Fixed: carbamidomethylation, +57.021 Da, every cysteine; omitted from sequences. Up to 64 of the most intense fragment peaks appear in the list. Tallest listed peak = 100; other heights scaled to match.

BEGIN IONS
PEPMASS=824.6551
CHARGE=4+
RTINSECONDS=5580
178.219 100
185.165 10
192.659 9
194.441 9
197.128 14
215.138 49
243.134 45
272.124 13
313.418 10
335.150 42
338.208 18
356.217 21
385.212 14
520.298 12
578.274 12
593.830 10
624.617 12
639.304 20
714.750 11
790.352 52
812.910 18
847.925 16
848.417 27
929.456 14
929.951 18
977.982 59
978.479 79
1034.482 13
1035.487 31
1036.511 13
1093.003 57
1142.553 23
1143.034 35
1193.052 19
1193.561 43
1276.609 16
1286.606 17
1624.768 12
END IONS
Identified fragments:
y(2)+ +CR: 335.150
y(4)+ +KD: 578.274
y(6)+ +PD: 790.352
y(8)+ +ML: 1034.482
y(9)+ +K(gg): 1276.609
y(13)++: 847.925
y(14)++ +Y: 929.456
y(15)++ +P: 977.982
y(16)++ +D: 1035.487
y(17)++ +D: 1093.003
y(18)++ +V: 1142.553
y(19)++ +T: 1193.052
b(2)+ +EI: 243.134
b(3)+ +L: 356.217
b(3)-H2O+: 338.208
a(2)+: 215.138
internal VGD: 272.124
internal LVGD: 385.212
y(14)++ isotope: 929.951
y(15)++ isotope: 978.479
y(19)++ isotope: 1193.561
Potential peptides:
- EILVGDVGQTVDDPYATFVK(gg)MLPDKDCR | confident, 99%
Calculated mass: 3294.5901 Da | Precursor error: +0.4 ppm | Share of listed intensity explained: 66% | Bond coverage: 14 of 27 | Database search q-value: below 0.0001 | Source protein: Cofilin-1 (CFL1, P23528) | Order taken from the database: E1-I2, V4-Q9, A16-V19, M21-L22, P23-D24, K25-D26, C27-R28

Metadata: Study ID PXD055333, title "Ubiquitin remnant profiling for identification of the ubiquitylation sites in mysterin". The sample derives from Homo sapiens. Experimental condition: strain: HEK293T; material: cells; genotype: mysterin RZ finger mutant (H4509A) overexpression; extract: K-ε-GG ubiquitin remnant peptide enrichment. Proteins were proteolysed with trypsin. Fragment spectra were generated by HCD and measured on Orbitrap Fusion Lumos.